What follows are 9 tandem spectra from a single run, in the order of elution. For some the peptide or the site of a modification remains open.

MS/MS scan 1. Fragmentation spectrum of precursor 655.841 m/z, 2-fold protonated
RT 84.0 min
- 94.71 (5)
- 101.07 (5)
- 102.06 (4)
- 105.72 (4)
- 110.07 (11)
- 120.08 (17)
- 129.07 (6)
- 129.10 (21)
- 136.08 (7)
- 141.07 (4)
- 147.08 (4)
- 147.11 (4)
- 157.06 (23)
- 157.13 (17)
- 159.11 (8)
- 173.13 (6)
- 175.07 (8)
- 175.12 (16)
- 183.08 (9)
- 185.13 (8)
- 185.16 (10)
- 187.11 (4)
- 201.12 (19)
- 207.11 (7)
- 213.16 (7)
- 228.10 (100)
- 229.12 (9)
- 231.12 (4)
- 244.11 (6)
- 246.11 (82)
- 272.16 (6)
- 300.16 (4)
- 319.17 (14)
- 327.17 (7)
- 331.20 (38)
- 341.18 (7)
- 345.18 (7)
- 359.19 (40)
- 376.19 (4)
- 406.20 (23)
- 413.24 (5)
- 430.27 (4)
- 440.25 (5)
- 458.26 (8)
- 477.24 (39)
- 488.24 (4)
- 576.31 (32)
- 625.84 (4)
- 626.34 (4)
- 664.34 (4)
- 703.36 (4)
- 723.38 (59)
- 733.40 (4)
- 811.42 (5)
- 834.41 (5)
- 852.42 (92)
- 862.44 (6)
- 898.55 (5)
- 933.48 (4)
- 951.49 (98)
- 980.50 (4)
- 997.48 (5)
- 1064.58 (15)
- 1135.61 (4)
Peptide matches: unassigned
Observed mass: 1309.667 Da

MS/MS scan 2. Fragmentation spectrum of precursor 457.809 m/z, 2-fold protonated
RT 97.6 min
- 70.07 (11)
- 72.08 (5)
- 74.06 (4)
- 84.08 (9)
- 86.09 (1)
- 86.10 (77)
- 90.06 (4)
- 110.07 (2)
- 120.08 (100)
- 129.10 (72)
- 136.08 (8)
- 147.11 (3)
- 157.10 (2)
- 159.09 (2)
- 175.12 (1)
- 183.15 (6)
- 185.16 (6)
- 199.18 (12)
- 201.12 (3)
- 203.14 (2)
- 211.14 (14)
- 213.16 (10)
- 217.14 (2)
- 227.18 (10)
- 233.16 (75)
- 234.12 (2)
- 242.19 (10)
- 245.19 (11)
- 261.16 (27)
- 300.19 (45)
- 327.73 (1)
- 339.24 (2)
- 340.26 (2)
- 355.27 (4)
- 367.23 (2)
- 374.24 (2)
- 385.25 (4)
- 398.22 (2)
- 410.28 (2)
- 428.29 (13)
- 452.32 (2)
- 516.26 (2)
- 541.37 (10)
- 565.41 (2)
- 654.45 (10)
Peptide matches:
* FLILKPLA - 90%
Matched intensity: 76% | Bond coverage: 6 of 7 | Source protein: CBS domain-containing protein (NEMVEDRAFT_v1g163878, A7RXK5) | Observed mass: 913.603 Da
Labelled peaks:
- 70.07: immonium P
- 84.08: immonium K-NH3
- 86.10: immonium L/I
- 90.06: y1
- 120.08: immonium F
- 183.15: internal PL-CO
- 199.18: internal LI-CO
- 203.14: y2
- 211.14: internal PL
- 227.18: internal LI
- 233.16: a2
- 242.19: internal LK
- 261.16: b2
- 300.19: y3
- 327.73: y6 2+
- 339.24: internal LKP
- 340.26: internal LIL
- 355.27: internal ILK
- 374.24: b3
- 410.28: y4-H2O
- 428.29: y4
- 452.32: internal ILKP
- 541.37: y5
- 654.45: y6

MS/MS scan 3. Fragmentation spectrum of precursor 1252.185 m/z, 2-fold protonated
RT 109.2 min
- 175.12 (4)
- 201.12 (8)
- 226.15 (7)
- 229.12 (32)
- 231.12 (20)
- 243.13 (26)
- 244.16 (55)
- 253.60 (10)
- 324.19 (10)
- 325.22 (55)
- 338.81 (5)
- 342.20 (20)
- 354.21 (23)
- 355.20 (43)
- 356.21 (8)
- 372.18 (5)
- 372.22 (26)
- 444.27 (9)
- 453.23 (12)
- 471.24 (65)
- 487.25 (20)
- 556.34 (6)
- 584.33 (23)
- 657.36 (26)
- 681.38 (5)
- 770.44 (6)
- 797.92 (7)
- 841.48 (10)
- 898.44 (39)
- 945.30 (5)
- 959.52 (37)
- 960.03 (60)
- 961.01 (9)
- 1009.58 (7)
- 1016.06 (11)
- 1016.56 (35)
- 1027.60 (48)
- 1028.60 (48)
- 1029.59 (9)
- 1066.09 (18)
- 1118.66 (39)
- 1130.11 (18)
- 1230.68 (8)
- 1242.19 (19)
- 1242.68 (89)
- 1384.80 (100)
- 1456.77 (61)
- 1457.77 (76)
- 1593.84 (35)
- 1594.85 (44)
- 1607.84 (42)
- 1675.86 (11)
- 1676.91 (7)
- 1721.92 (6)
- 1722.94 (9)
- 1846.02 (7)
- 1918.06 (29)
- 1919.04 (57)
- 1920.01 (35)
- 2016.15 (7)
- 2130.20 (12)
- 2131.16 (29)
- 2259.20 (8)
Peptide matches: unknown
Observed mass: 2502.355 Da

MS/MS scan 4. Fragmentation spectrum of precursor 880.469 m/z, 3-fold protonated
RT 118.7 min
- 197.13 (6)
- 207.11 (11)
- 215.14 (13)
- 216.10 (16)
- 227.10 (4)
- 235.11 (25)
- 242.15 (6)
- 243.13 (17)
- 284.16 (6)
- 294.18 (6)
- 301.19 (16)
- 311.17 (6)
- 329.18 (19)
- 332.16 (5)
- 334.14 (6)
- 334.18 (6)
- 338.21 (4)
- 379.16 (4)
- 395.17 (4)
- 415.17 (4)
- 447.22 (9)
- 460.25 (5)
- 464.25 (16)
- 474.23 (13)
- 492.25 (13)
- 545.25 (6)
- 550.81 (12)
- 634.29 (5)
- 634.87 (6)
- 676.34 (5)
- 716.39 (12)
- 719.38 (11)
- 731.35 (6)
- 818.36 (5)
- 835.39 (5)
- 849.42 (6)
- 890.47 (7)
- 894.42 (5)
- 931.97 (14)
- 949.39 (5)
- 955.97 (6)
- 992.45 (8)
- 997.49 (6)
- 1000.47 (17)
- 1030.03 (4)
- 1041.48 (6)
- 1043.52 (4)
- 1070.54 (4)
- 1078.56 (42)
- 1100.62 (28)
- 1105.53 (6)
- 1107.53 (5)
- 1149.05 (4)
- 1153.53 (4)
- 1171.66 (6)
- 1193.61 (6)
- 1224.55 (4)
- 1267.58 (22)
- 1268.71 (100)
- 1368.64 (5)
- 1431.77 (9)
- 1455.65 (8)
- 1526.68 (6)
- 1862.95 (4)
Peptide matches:
* ELIQPPVPLMNEYYTHINLQVK - 60%
Observed mass: 2638.385 Da
Labelled peaks:
- 215.14: a2
- 243.13: b2
- 294.18: internal PPV
- 301.19: y5 2+
- 338.21: b3-H2O
- 931.97: y15 2+
- 1030.03: y17 2+
- 1078.56: y18 2+
- 1100.62: b10-H2O
- 1862.95: y15

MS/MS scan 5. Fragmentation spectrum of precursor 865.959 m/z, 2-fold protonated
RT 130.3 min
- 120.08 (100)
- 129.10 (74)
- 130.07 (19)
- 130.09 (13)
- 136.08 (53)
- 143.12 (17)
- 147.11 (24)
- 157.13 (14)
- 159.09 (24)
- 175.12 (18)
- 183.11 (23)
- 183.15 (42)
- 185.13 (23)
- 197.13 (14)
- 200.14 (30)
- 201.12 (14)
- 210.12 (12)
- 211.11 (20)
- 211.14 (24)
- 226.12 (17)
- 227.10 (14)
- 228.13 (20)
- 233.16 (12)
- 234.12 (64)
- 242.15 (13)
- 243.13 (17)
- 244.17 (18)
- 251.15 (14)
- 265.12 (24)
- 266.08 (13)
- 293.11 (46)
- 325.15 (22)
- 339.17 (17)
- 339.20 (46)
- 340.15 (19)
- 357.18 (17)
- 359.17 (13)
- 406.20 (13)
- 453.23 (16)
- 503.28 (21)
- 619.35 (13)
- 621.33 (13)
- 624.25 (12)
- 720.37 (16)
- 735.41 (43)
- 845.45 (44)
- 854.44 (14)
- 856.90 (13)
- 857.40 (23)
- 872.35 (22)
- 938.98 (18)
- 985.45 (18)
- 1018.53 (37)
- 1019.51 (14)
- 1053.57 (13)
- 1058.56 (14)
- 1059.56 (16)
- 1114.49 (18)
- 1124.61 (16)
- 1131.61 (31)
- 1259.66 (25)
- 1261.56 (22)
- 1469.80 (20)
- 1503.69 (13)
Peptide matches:
* NFPLQIC[Carbamidomethyl]ELINLEK - 95%
Matched intensity: 38% | Bond coverage: 7 of 13 | Source protein: Uncharacterized protein (NEMVEDRAFT_v1g96755, A7RXD8) | Observed mass: 1729.903 Da
Labelled peaks:
- 120.08: immonium F
- 129.10: y1-H2O
- 130.09: y1-NH3
- 147.11: y1
- 234.12: a2
- 339.17: internal NLE-H2O
- 339.20: internal PLQ
- 357.18: internal NLE
- 359.17: b3
- 503.28: y4
- 621.33: y10-H2O 2+
- 735.41: y12 2+
- 985.45: b8-NH3
- 1018.53: y8
- 1131.61: y9
- 1259.66: y10
- 1469.80: y12

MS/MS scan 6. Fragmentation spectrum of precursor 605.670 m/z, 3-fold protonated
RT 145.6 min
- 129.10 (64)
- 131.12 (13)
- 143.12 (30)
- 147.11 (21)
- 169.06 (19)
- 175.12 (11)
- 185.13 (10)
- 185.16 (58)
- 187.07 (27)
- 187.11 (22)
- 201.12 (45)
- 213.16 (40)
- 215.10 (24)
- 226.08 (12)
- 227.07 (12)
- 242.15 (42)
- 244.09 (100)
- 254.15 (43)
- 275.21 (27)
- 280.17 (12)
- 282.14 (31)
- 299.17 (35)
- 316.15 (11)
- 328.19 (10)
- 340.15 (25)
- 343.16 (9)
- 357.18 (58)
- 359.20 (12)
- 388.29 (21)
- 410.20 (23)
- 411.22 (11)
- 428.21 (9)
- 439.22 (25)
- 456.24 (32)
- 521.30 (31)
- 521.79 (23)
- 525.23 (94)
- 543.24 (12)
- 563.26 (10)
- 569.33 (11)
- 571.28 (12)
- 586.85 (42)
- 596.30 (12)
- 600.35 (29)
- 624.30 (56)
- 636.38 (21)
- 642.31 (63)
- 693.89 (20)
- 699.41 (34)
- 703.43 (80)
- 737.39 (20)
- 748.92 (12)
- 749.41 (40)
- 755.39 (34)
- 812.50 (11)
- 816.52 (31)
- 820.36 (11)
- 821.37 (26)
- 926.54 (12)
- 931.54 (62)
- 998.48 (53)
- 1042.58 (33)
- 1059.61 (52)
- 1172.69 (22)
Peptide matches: none found
Observed mass: 1813.988 Da

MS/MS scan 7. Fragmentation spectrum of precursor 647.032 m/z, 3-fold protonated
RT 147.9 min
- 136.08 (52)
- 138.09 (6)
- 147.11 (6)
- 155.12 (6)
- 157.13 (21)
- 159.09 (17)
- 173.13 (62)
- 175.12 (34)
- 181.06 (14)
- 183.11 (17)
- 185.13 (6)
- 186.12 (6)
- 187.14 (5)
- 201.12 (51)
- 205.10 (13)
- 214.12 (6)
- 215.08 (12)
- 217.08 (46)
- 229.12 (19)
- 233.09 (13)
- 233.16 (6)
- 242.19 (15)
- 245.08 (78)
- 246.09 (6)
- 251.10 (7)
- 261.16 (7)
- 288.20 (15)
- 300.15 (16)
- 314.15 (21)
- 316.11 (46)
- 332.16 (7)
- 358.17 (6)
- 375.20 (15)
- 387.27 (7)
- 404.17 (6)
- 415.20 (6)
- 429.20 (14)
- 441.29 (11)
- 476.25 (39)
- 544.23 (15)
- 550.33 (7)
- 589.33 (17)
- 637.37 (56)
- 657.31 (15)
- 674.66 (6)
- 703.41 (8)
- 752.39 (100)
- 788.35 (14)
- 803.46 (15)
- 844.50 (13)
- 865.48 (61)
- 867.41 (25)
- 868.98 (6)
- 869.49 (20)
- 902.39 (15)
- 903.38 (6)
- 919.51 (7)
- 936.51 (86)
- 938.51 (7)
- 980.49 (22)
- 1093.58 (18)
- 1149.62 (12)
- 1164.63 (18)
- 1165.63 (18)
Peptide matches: no peptide assigned
Observed mass: 1938.074 Da

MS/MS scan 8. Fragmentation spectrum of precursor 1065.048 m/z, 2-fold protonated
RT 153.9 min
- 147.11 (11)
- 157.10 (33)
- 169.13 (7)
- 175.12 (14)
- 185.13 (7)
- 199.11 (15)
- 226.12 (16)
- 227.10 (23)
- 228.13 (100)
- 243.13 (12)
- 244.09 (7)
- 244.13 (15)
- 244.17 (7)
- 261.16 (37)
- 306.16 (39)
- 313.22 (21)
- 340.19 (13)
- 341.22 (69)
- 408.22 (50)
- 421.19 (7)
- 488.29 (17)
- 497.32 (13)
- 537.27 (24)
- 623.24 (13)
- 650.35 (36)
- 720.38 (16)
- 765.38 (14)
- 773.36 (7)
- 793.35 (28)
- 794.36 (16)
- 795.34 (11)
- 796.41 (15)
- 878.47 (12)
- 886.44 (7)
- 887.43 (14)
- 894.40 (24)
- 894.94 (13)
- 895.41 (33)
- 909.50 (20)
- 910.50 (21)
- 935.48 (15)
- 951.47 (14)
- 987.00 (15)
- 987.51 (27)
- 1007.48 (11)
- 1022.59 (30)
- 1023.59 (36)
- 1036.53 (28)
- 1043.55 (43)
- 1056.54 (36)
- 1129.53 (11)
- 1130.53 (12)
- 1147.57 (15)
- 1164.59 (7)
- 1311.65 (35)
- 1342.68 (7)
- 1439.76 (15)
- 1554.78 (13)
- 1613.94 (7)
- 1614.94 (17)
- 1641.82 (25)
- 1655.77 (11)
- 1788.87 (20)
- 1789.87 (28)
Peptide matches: no confident match
Observed mass: 2128.081 Da

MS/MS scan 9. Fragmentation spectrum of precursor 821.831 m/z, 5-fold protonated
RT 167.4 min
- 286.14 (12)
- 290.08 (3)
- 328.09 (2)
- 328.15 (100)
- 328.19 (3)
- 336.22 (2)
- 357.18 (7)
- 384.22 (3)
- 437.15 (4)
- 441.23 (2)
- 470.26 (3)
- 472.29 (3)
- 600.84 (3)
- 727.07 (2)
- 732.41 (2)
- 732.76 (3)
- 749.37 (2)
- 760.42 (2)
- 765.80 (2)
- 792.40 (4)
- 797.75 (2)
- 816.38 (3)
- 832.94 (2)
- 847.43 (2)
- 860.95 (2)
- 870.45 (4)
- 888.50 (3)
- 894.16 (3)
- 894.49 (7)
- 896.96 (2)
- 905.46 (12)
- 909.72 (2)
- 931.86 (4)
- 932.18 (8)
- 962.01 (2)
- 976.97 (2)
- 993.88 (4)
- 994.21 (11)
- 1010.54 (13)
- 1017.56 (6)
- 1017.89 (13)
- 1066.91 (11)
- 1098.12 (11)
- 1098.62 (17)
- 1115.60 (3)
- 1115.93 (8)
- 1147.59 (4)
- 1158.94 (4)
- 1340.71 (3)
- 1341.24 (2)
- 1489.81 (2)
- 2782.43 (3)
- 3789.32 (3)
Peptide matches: none found
Observed mass: 4104.119 Da

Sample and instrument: The analysed material came from Nematostella vectensis. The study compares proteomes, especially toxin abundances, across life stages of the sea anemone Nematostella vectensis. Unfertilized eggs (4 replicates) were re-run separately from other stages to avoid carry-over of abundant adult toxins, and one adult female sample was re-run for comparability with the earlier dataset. The protease used was trypsin. Tandem mass spectra were obtained on Q Exactive by means of HCD fragmentation.